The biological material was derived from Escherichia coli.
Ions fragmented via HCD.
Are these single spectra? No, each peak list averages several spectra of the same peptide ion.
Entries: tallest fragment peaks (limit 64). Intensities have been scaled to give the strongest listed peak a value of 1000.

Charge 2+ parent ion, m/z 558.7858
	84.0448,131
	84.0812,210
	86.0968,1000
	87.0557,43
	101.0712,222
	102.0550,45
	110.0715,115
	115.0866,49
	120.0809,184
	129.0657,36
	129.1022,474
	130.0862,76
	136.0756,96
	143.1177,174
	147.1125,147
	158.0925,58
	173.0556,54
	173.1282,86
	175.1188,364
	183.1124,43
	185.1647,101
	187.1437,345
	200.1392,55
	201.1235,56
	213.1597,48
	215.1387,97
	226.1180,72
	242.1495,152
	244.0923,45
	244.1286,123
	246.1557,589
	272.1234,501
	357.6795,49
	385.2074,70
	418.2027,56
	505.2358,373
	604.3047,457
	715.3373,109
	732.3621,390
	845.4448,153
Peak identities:
y1 +R: 175.1188
y2 +A: 246.1557
y4 +GD: 418.2027
y5 +S: 505.2358
y6 +V: 604.3047
y7 +Q: 732.3621
y8 +L: 845.4448
b2 +GD: 173.0556
b3 +V: 272.1234
b4 +L: 385.2074
y1-17: 158.0925
y7-17: 715.3373
y7-18^2: 357.6795
a3: 244.1286
VL-28 internal: 185.1647
VL internal: 213.1597
LQ internal: 242.1495
GDA internal: 244.0923
immonium Q-17: 84.0448
immonium L/I: 86.0968
immonium Q: 101.0712
Interpretation: GDVLQVSGDAR
Match probability: 0.99
Runners-up: none
Modifications: none
Elemental formula: C45H77N15O18
Source protein: Putative transport protein YbjL (ybjL, P60869)
Taxon: Escherichia coli